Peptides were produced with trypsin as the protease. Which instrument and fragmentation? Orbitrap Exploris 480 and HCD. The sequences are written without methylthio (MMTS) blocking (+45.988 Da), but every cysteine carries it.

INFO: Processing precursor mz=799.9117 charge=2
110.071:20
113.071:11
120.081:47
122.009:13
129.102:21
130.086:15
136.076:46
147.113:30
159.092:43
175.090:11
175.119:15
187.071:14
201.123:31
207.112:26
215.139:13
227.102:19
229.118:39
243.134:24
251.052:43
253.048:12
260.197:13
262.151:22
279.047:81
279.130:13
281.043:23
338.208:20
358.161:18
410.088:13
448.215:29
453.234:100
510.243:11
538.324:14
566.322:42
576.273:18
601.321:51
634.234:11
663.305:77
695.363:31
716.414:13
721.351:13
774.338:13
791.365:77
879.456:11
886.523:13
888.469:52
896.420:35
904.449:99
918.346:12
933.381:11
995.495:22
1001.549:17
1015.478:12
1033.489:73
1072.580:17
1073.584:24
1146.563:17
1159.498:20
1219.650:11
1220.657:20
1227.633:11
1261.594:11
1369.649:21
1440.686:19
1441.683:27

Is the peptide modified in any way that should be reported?
Yes, the peptide has cyclisation to pyroglutamate on the N-terminus.

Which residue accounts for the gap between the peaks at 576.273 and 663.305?
A residue mass of 87.032, that of serine (S), matches the observed gap of 87.032.

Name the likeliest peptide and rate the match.
1) (pyro)-QLLDLELQSQGESR | 99%

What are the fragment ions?
175.12 (y_1), 207.11 (b_2-H2O), 262.15 (y_2), 338.21 (b_3), 358.16 (internal DLE), 448.22 (y_4), 453.23 (b_4), 538.32 (a_5), 566.32 (b_5), 576.27 (y_5), 663.31 (y_6), 695.36 (b_6), 774.34 (y_7-NH3), 791.37 (y_7), 904.45 (y_8), 1015.48 (y_9-H2O), 1033.49 (y_9), 1261.59 (y_11)

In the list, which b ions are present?
b3, b4, b5 and b6.

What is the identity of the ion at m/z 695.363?
At m/z 695.363: b_6, corresponding to the first 6 residues (QLLDLE), charge 1+.

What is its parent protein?
Cysteine sulfinic acid decarboxylase (Csad, Q64611), residues 54 to 67; it is shared, with other genes numbering 2.

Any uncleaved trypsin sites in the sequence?
None.